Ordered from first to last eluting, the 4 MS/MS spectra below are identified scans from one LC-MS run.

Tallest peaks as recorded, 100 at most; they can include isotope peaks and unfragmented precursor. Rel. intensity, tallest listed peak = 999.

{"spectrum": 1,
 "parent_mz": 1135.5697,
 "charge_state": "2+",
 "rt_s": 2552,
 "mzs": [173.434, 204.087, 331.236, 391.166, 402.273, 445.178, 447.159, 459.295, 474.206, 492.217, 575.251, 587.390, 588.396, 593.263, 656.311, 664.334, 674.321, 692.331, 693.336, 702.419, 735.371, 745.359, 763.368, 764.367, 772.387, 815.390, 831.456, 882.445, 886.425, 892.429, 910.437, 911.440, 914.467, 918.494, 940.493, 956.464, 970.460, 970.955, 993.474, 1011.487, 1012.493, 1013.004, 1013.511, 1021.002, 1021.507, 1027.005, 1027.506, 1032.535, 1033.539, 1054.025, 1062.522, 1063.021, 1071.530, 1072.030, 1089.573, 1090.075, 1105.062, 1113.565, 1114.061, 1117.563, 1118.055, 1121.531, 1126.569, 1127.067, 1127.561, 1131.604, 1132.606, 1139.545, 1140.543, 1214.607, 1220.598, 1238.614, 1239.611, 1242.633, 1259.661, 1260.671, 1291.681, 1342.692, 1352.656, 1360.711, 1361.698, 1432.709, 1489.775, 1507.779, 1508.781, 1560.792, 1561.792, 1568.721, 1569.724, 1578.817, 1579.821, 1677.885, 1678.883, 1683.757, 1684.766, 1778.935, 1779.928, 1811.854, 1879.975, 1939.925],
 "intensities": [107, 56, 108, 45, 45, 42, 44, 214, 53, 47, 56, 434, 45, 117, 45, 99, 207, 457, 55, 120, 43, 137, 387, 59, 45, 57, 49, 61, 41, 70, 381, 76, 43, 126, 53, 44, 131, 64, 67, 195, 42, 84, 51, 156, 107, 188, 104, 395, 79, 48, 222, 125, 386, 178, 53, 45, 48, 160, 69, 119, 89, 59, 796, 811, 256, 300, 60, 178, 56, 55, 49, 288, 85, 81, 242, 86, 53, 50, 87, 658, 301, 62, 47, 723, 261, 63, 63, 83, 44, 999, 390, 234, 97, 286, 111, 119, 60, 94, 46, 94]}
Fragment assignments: 331.24 -> y3 +LAK | 402.27 -> y4 +A | 459.30 -> y5 +G | 587.39 -> y6 +K | 702.42 -> y7 +D | 831.46 -> y8 +E | 918.49 -> y9 +S | 1032.54 -> y10 +N | 1131.60 -> y11 +V | 1259.66 -> y12 +Q | 1360.71 -> y13 +T | 1507.78 -> y14 +F | 1578.82 -> y15 +A | 1677.89 -> y16 +V | 1778.94 -> y17 +T | 1879.98 -> y18 +T | 940.49 -> y18(2+) | 1021.00 -> y19(2+) +C[+58.0055] | 1071.53 -> y20(2+) +T | 391.17 -> b3 +KTC[+58.0055] | 492.22 -> b4 +T | 593.26 -> b5 +T | 692.33 -> b6 +V | 763.37 -> b7 +A | 910.44 -> b8 +F | 1011.49 -> b9 +T | 1139.55 -> b10 +Q | 1238.61 -> b11 +V | 1352.66 -> b12 +N | 1568.72 -> b14 +SE | 1683.76 -> b15 +D | 1811.85 -> b16 +K | 1939.93 -> b18 +GA | 970.46 -> b18(2+) | 1027.01 -> b19(2+) +L | 1062.52 -> b20(2+) +A | 1242.63 -> y12-NH3 | 1342.69 -> y13-H2O | 1489.78 -> y14-H2O | 474.21 -> b4-H2O | 575.25 -> b5-H2O | 674.32 -> b6-H2O | 745.36 -> b7-H2O | 892.43 -> b8-H2O | 993.47 -> b9-H2O | 1121.53 -> b10-H2O | 1220.60 -> b11-H2O | 664.33 -> a6 | 735.37 -> a7 | 882.45 -> a8 | 1126.57 -> prec-H2O(2+) | 588.40 -> y6+i | 693.34 -> b6+i | 764.37 -> b7+i | 911.44 -> b8+i | 970.96 -> b18(2+)+i | 1012.49 -> b9+i | 1013.51 -> b9+2i | 1021.51 -> y19(2+)+i | 1027.51 -> b19(2+)+i | 1033.54 -> y10+i | 1063.02 -> b20(2+)+i | 1072.03 -> y20(2+)+i | 1127.07 -> prec-H2O(2+)+i | 1127.56 -> prec-H2O(2+)+2i | 1132.61 -> y11+i | 1140.54 -> b10+i | 1239.61 -> b11+i | 1260.67 -> y12+i | 1361.70 -> y13+i | 1508.78 -> y14+i | 1569.72 -> b14+i | 1579.82 -> y15+i | 1678.88 -> y16+i | 1684.77 -> b15+i | 1779.93 -> y17+i
Likeliest peptide: KTC[+58.0055]TTVAFTQVNSEDKGALAK 0.90

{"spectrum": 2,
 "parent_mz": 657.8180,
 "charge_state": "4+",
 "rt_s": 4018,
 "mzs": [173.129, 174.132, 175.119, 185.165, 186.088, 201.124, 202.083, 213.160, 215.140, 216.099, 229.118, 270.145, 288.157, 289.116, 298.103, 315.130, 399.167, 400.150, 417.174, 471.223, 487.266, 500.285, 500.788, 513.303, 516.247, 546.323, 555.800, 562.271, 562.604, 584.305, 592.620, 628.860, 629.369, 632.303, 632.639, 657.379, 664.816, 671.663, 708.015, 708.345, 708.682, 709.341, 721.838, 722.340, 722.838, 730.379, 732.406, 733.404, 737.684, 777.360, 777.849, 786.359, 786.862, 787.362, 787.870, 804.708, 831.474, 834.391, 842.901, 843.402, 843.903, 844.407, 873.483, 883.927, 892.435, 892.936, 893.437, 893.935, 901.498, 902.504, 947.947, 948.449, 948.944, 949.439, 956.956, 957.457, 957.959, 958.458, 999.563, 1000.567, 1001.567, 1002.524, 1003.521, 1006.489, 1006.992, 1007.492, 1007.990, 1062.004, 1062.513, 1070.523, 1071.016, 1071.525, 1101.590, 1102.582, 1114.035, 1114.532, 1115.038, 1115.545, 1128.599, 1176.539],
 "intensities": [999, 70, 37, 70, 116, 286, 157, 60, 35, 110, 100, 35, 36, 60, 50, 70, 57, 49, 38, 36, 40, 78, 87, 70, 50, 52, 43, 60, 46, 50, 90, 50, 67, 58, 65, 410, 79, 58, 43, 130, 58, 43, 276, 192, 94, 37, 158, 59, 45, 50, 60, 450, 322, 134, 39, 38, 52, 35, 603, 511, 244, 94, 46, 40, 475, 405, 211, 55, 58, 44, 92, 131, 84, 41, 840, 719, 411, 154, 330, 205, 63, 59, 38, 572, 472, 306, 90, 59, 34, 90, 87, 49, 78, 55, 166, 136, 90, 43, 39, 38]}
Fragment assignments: 175.12 -> y1 +R | 487.27 -> y8(2+) | 555.80 -> y9(2+) +H | 584.31 -> y10(2+) +G | 664.82 -> y11(2+) +C[+58.0055] | 721.84 -> y12(2+) +N | 786.36 -> y13(2+) +E | 842.90 -> y14(2+) +L | 562.27 -> y14(3+) | 892.44 -> y15(2+) +V | 956.96 -> y16(2+) +E | 1006.49 -> y17(2+) +V | 1070.52 -> y18(2+) +Q | 1114.04 -> y19(2+) +S | 201.12 -> b2 +SI | 288.16 -> b3 +S | 777.36 -> y13-H2O(2+) | 777.85 -> y13-NH3(2+) | 834.39 -> y14-NH3(2+) | 883.93 -> y15-NH3(2+) | 947.95 -> y16-H2O(2+) | 948.45 -> y16-NH3(2+) | 1062.00 -> y18-NH3(2+) | 270.15 -> b3-H2O | 471.22 -> b5-H2O | 173.13 -> a2 | 185.17 -> int. VL-CO | 202.08 -> int. SN | 213.16 -> int. VL | 216.10 -> int. SQ | 229.12 -> int. VE | 289.12 -> int. SNS | 417.17 -> int. SNSQ | 174.13 -> a2+i | 562.60 -> y14(3+)+i | 722.34 -> y12(2+)+i | 722.84 -> y12(2+)+2i | 786.86 -> y13(2+)+i | 787.36 -> y13(2+)+2i | 787.87 -> y13(2+)+3i | 843.40 -> y14(2+)+i | 843.90 -> y14(2+)+2i | 844.41 -> y14(2+)+3i | 892.94 -> y15(2+)+i | 893.44 -> y15(2+)+2i | 893.94 -> y15(2+)+3i | 948.94 -> y16-NH3(2+)+i | 949.44 -> y16-NH3(2+)+2i | 957.46 -> y16(2+)+i | 957.96 -> y16(2+)+2i | 958.46 -> y16(2+)+3i | 1006.99 -> y17(2+)+i | 1007.49 -> y17(2+)+2i | 1007.99 -> y17(2+)+3i | 1062.51 -> y18-NH3(2+)+i | 1071.02 -> y18(2+)+i | 1071.53 -> y18(2+)+2i | 1114.53 -> y19(2+)+i | 1115.04 -> y19(2+)+2i | 1115.55 -> y19(2+)+3i
Likeliest peptide: SISNSQVEVLENC[+58.0055]GHSVVMERPR 0.90

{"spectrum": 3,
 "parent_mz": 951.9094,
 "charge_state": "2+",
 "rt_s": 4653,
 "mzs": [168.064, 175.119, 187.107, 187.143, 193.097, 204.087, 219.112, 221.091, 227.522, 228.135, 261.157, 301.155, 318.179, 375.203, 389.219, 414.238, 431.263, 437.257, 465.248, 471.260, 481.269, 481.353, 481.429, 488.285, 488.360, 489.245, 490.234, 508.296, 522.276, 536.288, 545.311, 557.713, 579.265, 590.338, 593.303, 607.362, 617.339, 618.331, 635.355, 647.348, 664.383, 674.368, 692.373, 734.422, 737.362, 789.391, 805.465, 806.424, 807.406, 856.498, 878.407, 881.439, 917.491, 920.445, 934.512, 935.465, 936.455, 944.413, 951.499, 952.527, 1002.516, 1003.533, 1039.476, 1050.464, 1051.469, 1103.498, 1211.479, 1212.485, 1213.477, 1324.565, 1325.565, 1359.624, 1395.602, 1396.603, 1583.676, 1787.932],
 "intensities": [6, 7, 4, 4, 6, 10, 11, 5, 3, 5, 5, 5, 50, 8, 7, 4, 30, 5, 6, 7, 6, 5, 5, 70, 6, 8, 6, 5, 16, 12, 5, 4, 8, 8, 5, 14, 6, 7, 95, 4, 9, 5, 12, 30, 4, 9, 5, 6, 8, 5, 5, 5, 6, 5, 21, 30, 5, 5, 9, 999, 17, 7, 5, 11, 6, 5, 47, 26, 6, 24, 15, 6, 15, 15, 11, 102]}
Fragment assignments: 175.12 -> y1 +R | 489.25 -> y3 +QW | 617.34 -> y4 +Q | 878.41 -> y7 +SSS | 935.47 -> y8 +G | 1050.46 -> y9 +D | 1211.48 -> y10 +C[+58.0055] | 1324.57 -> y11 +I | 1395.60 -> y12 +A | 1583.68 -> y14 +GM | 221.09 -> b2 +GY | 579.27 -> b6 | 692.37 -> b7 +I | 1396.60 -> b14-H2O | 193.10 -> a2 | 936.46 -> y8+i | 1051.47 -> y9+i | 1212.49 -> y10+i | 1213.48 -> y10+2i | 1325.57 -> y11+i
Likeliest peptide: GYVGMAIC[+58.0055]DGSSSQQWR 0.90

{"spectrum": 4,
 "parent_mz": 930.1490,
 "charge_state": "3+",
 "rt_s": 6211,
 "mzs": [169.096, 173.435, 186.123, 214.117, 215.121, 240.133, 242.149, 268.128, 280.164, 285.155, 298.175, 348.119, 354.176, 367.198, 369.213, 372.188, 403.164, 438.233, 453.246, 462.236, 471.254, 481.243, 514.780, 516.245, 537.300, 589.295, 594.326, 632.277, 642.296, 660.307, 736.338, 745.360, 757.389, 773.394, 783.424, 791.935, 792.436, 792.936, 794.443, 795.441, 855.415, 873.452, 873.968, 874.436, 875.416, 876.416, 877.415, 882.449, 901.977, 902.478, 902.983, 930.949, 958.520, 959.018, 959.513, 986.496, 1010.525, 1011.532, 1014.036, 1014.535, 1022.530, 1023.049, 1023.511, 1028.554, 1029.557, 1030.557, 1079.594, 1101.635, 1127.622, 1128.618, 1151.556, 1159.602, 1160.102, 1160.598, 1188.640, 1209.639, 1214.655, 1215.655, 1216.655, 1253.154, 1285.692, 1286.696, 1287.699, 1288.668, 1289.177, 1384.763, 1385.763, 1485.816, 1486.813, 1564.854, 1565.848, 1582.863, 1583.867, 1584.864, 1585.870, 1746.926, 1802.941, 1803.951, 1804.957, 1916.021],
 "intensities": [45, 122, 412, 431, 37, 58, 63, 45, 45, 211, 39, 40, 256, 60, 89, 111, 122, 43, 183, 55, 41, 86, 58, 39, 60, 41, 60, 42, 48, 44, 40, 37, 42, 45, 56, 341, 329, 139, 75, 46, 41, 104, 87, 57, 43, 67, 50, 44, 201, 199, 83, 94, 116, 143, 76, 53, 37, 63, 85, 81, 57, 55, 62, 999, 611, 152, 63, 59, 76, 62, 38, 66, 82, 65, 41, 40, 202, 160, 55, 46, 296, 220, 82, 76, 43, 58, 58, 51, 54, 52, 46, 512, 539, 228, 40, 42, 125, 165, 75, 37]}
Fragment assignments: 367.20 -> y3 +GYK | 481.24 -> y4 +N | 594.33 -> y5 +I | 794.44 -> y7 +SI | 1028.55 -> y9 +PH | 514.78 -> y9(2+) | 1127.62 -> y10 +V | 1214.66 -> y11 +S | 1285.69 -> y12 +A | 1384.76 -> y13 +V | 1485.82 -> y14 +T | 1582.86 -> y15 +P | 791.94 -> y15(2+) | 873.45 -> y16(2+) +Y | 1802.94 -> y17 +G | 901.98 -> y17(2+) | 1916.02 -> y18 +I | 958.52 -> y18(2+) | 1022.53 -> y19(2+) +Q | 1159.60 -> y21(2+) +C[+58.0055]L | 214.12 -> b2 +NV | 285.16 -> b3 +A | 372.19 -> b4 +S | 471.25 -> b5 +V | 632.28 -> b6 +C[+58.0055] | 745.36 -> b7 +L | 986.50 -> b9 +QI | 1010.53 -> y9-H2O | 1011.53 -> y9-NH3 | 1564.85 -> y15-H2O | 783.42 -> y15-NH3(2+) | 1014.04 -> y19-NH3(2+) | 268.13 -> b3-NH3 | 354.18 -> b4-H2O | 453.25 -> b5-H2O | 855.42 -> b8-H2O | 186.12 -> a2 | 242.15 -> int. LQ | 280.16 -> int. PTV-H2O | 298.18 -> int. PTV | 348.12 -> int. SVC[+58.0055] | 369.21 -> int. PTVA | 403.16 -> int. C[+58.0055]LQ | 462.24 -> int. QIGY | 516.25 -> int. C[+58.0055]LQI | 215.12 -> b2+i | 792.44 -> y15(2+)+i | 792.94 -> y15(2+)+2i | 795.44 -> y7+i | 873.97 -> y16(2+)+i | 902.48 -> y17(2+)+i | 902.98 -> y17(2+)+2i | 959.02 -> y18(2+)+i | 959.51 -> y18(2+)+2i | 1014.54 -> y19-NH3(2+)+i | 1029.56 -> y9+i | 1030.56 -> y9+2i | 1128.62 -> y10+i | 1160.10 -> y21(2+)+i | 1160.60 -> y21(2+)+2i | 1215.66 -> y11+i | 1216.66 -> y11+2i | 1286.70 -> y12+i | 1287.70 -> y12+2i | 1385.76 -> y13+i | 1486.81 -> y14+i | 1565.85 -> y15-H2O+i | 1583.87 -> y15+i | 1584.86 -> y15+2i | 1585.87 -> y15+3i | 1803.95 -> y17+i | 1804.96 -> y17+2i
Likeliest peptide: NVASVC[+58.0055]LQIGYPTVASVPHSIINGYK 0.90

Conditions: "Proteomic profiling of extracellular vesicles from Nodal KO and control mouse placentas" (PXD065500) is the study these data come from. Sample: Mus musculus. Sample conditions: material: placental extracellular vesicles; time: embryonic day 10.5; extract: size exclusion chromatography EVs, gel band. The digesting enzyme was trypsin. Acquisition was done on Orbitrap Fusion.